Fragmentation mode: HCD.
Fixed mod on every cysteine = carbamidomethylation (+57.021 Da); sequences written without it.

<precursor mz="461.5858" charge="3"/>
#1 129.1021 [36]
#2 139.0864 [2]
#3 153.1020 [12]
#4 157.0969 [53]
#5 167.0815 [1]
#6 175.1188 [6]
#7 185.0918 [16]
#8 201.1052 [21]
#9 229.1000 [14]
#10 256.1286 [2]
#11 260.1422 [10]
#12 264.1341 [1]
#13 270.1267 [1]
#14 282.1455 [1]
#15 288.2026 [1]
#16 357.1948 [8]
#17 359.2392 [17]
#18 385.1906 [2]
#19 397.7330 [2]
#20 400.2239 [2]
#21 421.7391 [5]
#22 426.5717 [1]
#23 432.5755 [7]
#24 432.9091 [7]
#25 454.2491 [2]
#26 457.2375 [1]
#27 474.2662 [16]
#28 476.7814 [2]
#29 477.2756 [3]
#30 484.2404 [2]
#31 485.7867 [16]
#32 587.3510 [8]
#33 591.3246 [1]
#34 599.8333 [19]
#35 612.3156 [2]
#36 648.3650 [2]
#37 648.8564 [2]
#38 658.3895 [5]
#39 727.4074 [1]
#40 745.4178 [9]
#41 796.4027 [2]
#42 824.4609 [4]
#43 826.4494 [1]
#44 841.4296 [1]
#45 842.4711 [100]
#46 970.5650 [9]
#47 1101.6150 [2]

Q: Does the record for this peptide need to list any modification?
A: No, nothing to report.

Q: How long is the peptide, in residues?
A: 13 residues.

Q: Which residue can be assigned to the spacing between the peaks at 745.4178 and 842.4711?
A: The two peaks differ by 97.0533; this matches proline (P), residue mass 97.0528.

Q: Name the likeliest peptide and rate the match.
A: SPPMKPSALDAIR
Posterior probability: 99%

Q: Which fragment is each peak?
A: 157.0969 is a2 | 167.0815 is b2-H2O | 175.1188 is y1 | 185.0918 is b2 | 201.1052 is PM-CO internal | 229.1000 is PM internal | 256.1286 is PSA internal | 260.1422 is MK internal | 264.1341 is b3-H2O | 282.1455 is b3 | 288.2026 is y2 | 357.1948 is PMK internal | 359.2392 is y3 | 400.2239 is y11^3 | 421.7391 is y8^2 | 432.5755 is y12^3 | 432.9091 is y12^3+i | 454.2491 is PPMK internal | 457.2375 is y4-NH3 | 474.2662 is y4 | 476.7814 is y9-H2O^2 | 477.2756 is y9-NH3^2 | 484.2404 is PSALD internal | 485.7867 is y9^2 | 587.3510 is y5 | 591.3246 is y11-NH3^2 | 599.8333 is y11^2 | 612.3156 is PMKPSA internal | 648.3650 is y12^2 | 658.3895 is y6 | 727.4074 is y7-H2O | 745.4178 is y7 | 796.4027 is b8 | 824.4609 is y8-H2O | 842.4711 is y8 | 970.5650 is y9 | 1101.6150 is y10